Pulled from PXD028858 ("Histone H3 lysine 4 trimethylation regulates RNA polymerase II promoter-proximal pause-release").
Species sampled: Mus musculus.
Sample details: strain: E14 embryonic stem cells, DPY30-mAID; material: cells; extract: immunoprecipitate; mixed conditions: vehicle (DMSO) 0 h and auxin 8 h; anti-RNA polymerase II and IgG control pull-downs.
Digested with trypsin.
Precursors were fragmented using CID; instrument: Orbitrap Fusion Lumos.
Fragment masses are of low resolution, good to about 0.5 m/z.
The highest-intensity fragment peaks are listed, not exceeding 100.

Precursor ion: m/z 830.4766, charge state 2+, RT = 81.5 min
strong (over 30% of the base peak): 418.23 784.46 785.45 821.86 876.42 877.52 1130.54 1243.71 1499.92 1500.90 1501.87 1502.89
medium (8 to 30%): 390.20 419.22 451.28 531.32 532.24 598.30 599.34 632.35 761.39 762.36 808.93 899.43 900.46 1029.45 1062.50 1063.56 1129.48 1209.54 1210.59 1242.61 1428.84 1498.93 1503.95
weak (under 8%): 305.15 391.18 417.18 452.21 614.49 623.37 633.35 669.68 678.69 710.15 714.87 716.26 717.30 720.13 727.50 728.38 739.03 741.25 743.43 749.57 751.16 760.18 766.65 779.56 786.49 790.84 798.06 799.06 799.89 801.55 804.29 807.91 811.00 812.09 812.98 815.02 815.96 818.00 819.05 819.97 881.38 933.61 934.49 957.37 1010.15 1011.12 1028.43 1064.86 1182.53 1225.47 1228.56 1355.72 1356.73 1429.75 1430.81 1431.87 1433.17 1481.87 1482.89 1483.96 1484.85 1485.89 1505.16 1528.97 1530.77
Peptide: (tmtpro)-IITEDGEFK(tmtpro)
ID confidence: near certain
Monoisotopic mass: 1658.9376 Da
Intensity explained: 39%
Bond coverage: 8 of 8
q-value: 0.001
Protein: DNA-directed RNA polymerase II subunit RPB1 (Polr2a, P08775)
Taxon: Mus musculus
Measured neutral mass: 1658.939 Da
Specificity: one end was not made by the enzyme
Fragment annotation:
a1: 390.20
b1: 418.23
b1 isotope: 419.22
y1: 451.28
y1 isotope: 452.21
b2: 531.32
b2 isotope: 532.24
y2: 598.30
y2 isotope: 599.34
b3: 632.35
b3 isotope: 633.35
y3: 727.50
b4-H2O: 743.43
b4: 761.39
y4: 784.46
precursor-H2O++: 821.86
b5: 876.42
y5-H2O: 881.38
y5: 899.43
b6: 933.61
b6 isotope: 934.49
y6: 1028.43
b7: 1062.50
y7: 1129.48
b8: 1209.54
y8-NH3: 1225.47
y8: 1242.61